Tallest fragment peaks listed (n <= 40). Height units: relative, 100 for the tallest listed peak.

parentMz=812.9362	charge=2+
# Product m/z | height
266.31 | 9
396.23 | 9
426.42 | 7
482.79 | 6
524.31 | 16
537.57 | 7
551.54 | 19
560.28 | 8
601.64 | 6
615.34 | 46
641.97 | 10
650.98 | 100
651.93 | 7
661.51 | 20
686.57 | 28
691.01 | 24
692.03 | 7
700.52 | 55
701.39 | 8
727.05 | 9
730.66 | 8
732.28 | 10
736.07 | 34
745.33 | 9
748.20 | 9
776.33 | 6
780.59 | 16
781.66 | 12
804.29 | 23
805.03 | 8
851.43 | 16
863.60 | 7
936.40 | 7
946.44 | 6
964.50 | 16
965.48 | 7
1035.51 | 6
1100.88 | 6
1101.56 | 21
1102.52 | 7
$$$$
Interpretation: R[+10.0083]GSNTTSHLHQAVAK[+8.0142]
P(correct): 0.99
Modified residues: a heavy SILAC label on R1 and a heavy SILAC label on K15; Chemical formula: C54[13C]12H111N19[15N]6O22; Error: +1.1 ppm; Explained intensity: 61%; Bond coverage: 7 of 14; Protein match: Cytochrome b-c1 complex subunit 2, mitochondrial (UQCRC2, P22695); Position in protein: 301-315; Order not fixed by the main ion series: R1-H8
Fragment assignments: 396.23 y_4 | 426.42 b_8^2+ | 482.79 b_9^2+ | 524.31 y_5 | 551.54 b_10^2+ | 615.34 b_11^2+ | 650.98 b_12^2+ | 661.51 y_6 | 700.52 b_13^2+ | 736.07 b_14^2+ | 851.43 b_8 | 946.44 b_9-H2O | 964.50 b_9 | 965.48 b_9 iso1 | 1101.56 b_10 | 1102.52 b_10 iso1

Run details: Sample origin: Homo sapiens. Instrument for these spectra: Orbitrap Fusion. Fragments were measured at unit resolution, so match them within 0.5 m/z.